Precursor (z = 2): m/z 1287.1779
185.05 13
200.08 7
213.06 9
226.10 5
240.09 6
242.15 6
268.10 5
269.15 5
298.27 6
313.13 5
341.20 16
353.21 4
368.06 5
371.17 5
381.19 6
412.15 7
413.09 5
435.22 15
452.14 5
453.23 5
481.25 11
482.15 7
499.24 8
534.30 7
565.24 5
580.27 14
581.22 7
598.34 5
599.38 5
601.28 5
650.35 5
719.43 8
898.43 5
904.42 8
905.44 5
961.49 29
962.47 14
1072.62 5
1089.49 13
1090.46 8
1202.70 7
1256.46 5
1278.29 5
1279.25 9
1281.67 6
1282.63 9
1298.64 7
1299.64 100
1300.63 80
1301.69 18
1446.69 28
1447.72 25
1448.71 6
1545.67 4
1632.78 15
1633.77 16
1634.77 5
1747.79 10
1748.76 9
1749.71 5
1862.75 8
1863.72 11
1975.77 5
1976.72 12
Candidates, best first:
1) VLQASVLDDWFPLQGGQGQVHLR[Label:13C(6)15N(4)] (prob. 99%)
Mods: a heavy SILAC label on R23 | Formula: C110[13C]6H179N29[15N]4O33 | Calculated monoisotopic mass: 2572.3426 Da | Error: -0.5 ppm | Protein match: Extended synaptotagmin-1 (ESYT1, Q9BSJ8) | Taxon: Homo sapiens | Observed mass: 2572.341 Da | Residues whose order the peaks leave open: V1-L2, G16-Q17, G18-Q19, L22-R23
Fragment annotation: y2+ 298.27, y3+ 435.22, y4+ 534.30, y6+ 719.43, y8+ 904.42, y9+ 961.49, y10+ 1089.49, y11+ 1202.70, y12+ 1299.64, y12++ 650.35, y13+ 1446.69, y14+ 1632.78, y15+ 1747.79, y16+ 1862.75, b2+ 213.06, b3+ 341.20, b4+ 412.15, b5+ 499.24, b6+ 598.34, y12-H2O+ 1281.67, y12-NH3+ 1282.63, b5-H2O+ 481.25, b6-H2O+ 580.27, b11-H2O+ 1256.46, a3+ 313.13, y1+ or a2+ 185.05, parent-H2O++ 1278.29, y8+ isotope 905.44, y9+ isotope 962.47, y10+ isotope 1090.46, y12+ isotope 1300.63, y13+ isotope 1447.72, y14+ isotope 1633.77, y15+ isotope 1748.76, y16+ isotope 1863.72

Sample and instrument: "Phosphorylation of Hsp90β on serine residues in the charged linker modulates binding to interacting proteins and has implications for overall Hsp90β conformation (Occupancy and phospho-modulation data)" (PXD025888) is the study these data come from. Organism: Homo sapiens. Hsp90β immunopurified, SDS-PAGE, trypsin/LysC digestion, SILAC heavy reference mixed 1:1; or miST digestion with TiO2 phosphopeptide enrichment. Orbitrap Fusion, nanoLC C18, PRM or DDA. What were the spectra measured on? Orbitrap Fusion. Low-resolution MS/MS; allow 0.5 m/z on fragment masses.